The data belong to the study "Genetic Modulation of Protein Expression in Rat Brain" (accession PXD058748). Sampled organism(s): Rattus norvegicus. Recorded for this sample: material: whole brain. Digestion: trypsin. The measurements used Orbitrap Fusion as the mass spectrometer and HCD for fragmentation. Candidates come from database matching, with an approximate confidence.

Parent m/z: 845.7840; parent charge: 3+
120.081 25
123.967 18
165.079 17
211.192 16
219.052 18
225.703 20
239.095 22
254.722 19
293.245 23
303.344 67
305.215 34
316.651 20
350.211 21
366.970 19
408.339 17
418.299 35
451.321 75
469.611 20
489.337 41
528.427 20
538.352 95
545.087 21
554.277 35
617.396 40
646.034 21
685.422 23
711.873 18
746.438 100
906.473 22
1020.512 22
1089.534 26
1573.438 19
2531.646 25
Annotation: 120.081: imm F | 305.215: whole tag | 418.299: b1+ | 451.321: y1+ | 489.337: b2+ | 538.352: y2+ | 617.396: b3+ | 685.422: y3+ | 746.438: b4+ | 906.473: b5+ | 1020.512: b6+ | 1089.534: b7-H2O+
Proposed peptide: [+304.2071]-LAQEC[+57.0215]NSLSDVLDTFSK[+304.2071] (99%)
Theoretical neutral mass: 2534.3183 Da
Matched intensity: 53%
Cleavages seen: 9 of 16
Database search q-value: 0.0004
Protein: FAST kinase domain-containing protein 2, mitochondrial (Fastkd2, Q5M7V7)
Position in protein: 145-161
Taxon: Rattus norvegicus
Precursor neutral mass: 2534.330 Da
Order not shown by the fragments: S7-T14